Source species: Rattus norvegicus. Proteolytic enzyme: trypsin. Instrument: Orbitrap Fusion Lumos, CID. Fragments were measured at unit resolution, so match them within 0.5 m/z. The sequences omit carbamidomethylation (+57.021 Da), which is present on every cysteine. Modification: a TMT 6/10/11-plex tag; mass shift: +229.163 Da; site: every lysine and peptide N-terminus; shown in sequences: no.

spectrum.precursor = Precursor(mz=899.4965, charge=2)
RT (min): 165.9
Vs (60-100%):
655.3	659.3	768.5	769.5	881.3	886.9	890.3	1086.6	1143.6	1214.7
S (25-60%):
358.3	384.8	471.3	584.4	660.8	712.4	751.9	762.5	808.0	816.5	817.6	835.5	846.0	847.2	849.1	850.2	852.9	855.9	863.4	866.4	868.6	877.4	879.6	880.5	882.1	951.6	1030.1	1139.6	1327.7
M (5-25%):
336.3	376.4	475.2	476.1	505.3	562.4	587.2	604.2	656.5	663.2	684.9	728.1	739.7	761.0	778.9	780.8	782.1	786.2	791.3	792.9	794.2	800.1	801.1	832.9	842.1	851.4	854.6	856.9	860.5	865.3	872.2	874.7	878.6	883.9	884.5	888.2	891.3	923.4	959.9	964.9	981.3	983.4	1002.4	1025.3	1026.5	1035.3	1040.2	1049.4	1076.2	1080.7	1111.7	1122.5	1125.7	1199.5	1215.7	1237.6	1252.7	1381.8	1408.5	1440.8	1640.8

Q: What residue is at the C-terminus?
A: Arginine (R).

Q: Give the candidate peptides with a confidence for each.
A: QLLAGPNTDLEELR
Confidence: 0.99

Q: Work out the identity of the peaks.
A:
m/z 358.3: b1
m/z 471.3: b2
m/z 584.4: b3
m/z 655.3: b4
m/z 656.5: b4 isotope
m/z 659.3: y5
m/z 712.4: b5
m/z 890.3: precursor-H2O++
m/z 923.4: b7
m/z 1086.6: y9
m/z 1139.6: b9
m/z 1143.6: y10
m/z 1214.7: y11
m/z 1215.7: y11 isotope
m/z 1252.7: b10
m/z 1327.7: y12
m/z 1381.8: b11
m/z 1440.8: y13

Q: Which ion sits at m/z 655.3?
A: The annotation at m/z 655.3 is b4, which stands for the first 4 residues (QLLA), charge 1+.

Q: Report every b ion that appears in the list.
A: b1, b2, b3, b4, b5, b7, b9, b10 and b11.

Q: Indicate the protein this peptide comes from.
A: TBC1 domain family, member 22a (Tbc1d22a, A0A8I5ZPV1), residues 200 to 213; it is shared, with other genes numbering 1.

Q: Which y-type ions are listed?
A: y5, y9, y10, y11, y12 and y13.